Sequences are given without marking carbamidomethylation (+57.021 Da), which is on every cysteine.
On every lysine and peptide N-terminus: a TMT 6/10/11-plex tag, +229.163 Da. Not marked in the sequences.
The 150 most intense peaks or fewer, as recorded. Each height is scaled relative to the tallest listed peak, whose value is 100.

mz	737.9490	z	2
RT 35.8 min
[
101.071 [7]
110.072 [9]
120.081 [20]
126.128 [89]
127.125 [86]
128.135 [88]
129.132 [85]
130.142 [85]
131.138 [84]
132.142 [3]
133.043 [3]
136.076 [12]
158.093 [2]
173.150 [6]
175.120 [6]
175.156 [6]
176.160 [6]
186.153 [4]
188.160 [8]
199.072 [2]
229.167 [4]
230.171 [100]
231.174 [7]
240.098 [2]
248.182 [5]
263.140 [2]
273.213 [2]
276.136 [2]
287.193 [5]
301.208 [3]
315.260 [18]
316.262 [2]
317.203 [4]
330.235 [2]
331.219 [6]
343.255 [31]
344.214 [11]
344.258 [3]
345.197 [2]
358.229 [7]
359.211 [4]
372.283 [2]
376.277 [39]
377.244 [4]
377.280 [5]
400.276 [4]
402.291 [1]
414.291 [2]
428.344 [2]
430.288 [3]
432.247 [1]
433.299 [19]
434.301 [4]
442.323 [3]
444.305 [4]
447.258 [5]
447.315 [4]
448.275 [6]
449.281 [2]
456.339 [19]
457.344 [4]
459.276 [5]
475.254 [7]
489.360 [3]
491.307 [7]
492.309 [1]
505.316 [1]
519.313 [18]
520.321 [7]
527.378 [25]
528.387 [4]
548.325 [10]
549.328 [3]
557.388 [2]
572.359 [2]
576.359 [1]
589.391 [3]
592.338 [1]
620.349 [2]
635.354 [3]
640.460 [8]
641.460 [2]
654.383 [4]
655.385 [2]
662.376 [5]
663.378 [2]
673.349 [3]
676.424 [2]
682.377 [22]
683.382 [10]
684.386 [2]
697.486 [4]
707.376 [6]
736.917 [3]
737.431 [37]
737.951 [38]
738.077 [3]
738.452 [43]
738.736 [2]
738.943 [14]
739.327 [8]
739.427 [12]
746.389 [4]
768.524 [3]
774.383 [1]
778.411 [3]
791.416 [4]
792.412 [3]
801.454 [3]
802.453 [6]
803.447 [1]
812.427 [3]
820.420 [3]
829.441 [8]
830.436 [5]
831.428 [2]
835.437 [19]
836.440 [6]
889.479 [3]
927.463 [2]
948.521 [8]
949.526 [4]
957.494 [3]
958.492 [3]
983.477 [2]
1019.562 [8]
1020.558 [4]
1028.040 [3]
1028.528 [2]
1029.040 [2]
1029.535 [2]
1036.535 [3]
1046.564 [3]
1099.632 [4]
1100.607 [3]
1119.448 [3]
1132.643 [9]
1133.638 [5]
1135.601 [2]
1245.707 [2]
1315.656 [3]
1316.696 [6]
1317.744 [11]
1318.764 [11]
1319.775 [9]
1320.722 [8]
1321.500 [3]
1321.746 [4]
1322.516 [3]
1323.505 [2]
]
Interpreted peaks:
376.277,y1
491.307,y2
620.349,y3
707.376,y4
778.411,y5
835.437,y6
948.521,y7
1019.562,y8
1132.643,y9
343.255,b1
456.339,b2
527.378,b3
640.460,b4
697.486,b5
768.524,b6
1099.632,b9
315.260,a1
428.344,a2
737.951,p(2+)
230.171,tag ion
126.128,reporter
127.125,reporter
128.135,reporter
129.132,reporter
130.142,reporter
131.138,reporter
132.142,reporter isotope
231.174,tag ion isotope
316.262,a1 isotope
344.258,b1 isotope
377.280,y1 isotope
457.344,b2 isotope
492.309,y2 isotope
641.460,b4 isotope
738.452,p(2+) isotope
836.440,y6 isotope
949.526,y7 isotope
1020.558,y8 isotope
1133.638,y9 isotope
Proposed peptides:
1. ILAIGASEDK 99%
Molecular formula: C60[13C]8H117N13[15N]2O20
Calculated mass: 1473.8808 Da
Neutral mass: 1473.883 Da
Specificity: one end was not made by the enzyme
Stretches of unproven order: none

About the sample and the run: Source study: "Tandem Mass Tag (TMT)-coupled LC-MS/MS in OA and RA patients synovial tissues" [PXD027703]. The specimen is from Homo sapiens. Experimental condition: run type: fraction series; material: synovial tissue; mixed groups: rheumatoid arthritis pools and osteoarthritis pools; extract: high pH reversed-phase peptide fraction. The digesting enzyme was trypsin. Data were collected with HCD fragmentation on Q Exactive.